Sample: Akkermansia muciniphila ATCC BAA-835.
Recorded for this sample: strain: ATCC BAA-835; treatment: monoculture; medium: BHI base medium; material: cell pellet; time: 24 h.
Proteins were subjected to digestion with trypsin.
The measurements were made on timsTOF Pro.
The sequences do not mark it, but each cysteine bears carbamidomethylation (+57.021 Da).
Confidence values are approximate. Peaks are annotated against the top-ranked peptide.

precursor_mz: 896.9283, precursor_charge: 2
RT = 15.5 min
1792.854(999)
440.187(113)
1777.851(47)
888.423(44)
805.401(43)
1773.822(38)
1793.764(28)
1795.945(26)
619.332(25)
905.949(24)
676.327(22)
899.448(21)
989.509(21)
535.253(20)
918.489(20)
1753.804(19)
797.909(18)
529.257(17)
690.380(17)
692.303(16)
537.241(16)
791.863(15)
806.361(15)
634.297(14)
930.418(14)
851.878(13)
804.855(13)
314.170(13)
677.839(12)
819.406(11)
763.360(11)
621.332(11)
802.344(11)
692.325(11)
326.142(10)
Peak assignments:
m/z 535.253: y4
m/z 763.360: y6 +LD
m/z 326.142: b3 +TSH
m/z 440.187: b4 +N
m/z 537.241: b5 +P
m/z 634.297: b6 +P
m/z 677.839: b13-NH3++
m/z 888.423: p-NH3++
m/z 1792.854: p
Proposed peptides:
* TSHNPPAPEVLDLCDK, probability 90%
PTMs: only the fixed ones; Theoretical neutral mass: 1791.8461 Da; Explained intensity: 70%; Bonds covered: 6 of 15; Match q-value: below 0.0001; Observed mass: 1791.842 Da